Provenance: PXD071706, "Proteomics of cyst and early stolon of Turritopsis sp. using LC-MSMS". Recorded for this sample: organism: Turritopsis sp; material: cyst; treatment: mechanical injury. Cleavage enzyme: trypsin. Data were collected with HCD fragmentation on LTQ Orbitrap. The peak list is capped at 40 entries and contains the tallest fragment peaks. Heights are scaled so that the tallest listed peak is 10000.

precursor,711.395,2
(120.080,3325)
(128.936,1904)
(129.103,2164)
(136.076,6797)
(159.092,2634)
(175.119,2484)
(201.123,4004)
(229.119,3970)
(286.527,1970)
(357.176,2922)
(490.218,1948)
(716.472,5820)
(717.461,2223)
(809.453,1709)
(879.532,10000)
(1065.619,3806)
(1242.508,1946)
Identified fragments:
y1 +R	175.119
y6	716.472
y7 +Y	879.532
y8 +W	1065.619
b2 +LD	229.119
b3 +Q	357.176
a2	201.123
imm Y	136.076
imm W	159.092
Assignment: LDQWYTTLLLR
ID confidence: almost certain
Other possibilities: nothing close
Theoretical neutral mass: 1420.7715 Da
Share of listed intensity explained: 71%
Bonds covered: 5 of 10
Residues whose order the peaks leave open: L1-D2, T6-L10